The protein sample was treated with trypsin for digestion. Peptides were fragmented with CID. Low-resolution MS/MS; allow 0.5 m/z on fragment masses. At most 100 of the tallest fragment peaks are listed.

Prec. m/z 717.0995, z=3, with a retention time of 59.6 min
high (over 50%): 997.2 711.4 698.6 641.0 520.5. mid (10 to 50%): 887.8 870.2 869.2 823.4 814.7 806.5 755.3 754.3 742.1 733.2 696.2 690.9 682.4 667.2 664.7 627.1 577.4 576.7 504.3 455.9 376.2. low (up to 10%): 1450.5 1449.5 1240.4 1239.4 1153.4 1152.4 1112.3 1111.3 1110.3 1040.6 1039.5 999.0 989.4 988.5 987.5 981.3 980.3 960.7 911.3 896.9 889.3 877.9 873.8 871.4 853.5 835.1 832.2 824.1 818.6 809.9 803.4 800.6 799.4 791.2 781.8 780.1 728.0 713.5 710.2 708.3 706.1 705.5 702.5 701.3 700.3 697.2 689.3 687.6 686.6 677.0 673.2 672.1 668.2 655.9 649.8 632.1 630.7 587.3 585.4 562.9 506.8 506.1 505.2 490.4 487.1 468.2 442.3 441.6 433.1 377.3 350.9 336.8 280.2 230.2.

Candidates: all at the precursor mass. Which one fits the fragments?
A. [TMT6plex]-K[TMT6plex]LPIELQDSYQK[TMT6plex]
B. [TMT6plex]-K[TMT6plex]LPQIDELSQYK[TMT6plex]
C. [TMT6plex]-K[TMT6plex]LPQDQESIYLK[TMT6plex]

Result: A, [TMT6plex]-K[TMT6plex]LPIELQDSYQK[TMT6plex].

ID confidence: confident, 99%
Peaks accounted for: 698.6 [b8++], 711.4 [p-H2O+++], 997.2 [y6+], 641.0 [b7++], 520.5 [b5++], 682.4 [b2-H2O+], 754.3 [y4+], 742.1 [b9++], 504.3 [y2+], 887.8 [b11++], 814.7 [b10-H2O++ or b10-NH3++], 576.7 [b6++], 869.2 [y5+], 667.2 [y3+], 376.2 [y1+], 823.4 [b10++], 733.2 [b9-H2O++ or b9-NH3++], 755.3 [y4+ iso1], 870.2 [y5+ iso1], 455.9 [b4++], 700.3 [b2+], 505.2 [y2+ iso1], 1110.3 [y7+], 668.2 [y3+ iso1], 1111.3 [y7+ iso1], 587.3 [b1+], 1039.5 [b5+], 377.3 [y1+ iso1], 781.8 [y11++], 1239.4 [y8+], 701.3 [b2+ iso1], 1240.4 [y8+ iso1], 1040.6 [b5+ iso1], 1450.5 [y10+ iso1], 1449.5 [y10+]